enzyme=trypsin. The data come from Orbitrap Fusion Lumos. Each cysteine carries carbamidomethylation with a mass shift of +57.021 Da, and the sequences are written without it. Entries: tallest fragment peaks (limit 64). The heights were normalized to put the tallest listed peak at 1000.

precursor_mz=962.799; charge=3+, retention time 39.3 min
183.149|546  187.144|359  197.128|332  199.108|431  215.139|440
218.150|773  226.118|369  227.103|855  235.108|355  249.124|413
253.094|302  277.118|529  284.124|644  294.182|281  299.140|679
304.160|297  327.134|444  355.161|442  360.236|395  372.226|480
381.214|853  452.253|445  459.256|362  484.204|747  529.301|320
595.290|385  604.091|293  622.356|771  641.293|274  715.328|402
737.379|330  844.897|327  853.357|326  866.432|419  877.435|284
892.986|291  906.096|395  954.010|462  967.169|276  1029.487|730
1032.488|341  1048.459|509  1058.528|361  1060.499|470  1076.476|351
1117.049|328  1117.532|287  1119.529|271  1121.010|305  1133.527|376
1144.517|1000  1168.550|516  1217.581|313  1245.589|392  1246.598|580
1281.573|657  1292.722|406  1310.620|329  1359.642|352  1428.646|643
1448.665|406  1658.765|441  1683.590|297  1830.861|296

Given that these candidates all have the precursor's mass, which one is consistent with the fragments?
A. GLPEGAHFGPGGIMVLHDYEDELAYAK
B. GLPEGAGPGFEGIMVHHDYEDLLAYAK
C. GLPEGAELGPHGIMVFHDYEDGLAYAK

Best fit: C
Tally of matched b and y ions: 5 for A, 4 for B and 16 for C.

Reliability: very strong
Assigned peaks: y2 218.15, internal PEG 284.12, internal PEGA 355.16, y3 381.21, y4 452.25, internal PEGAE 484.20, y6 622.36, y11++ 641.29, y7 737.38, y8 866.43, y25+++ 906.10, y9 1029.49, b11 1058.53, y19++ 1060.50, y20++ 1117.05, y10 1144.52, y23++ 1245.59, y11 1281.57, y12 1428.65, y14 1658.77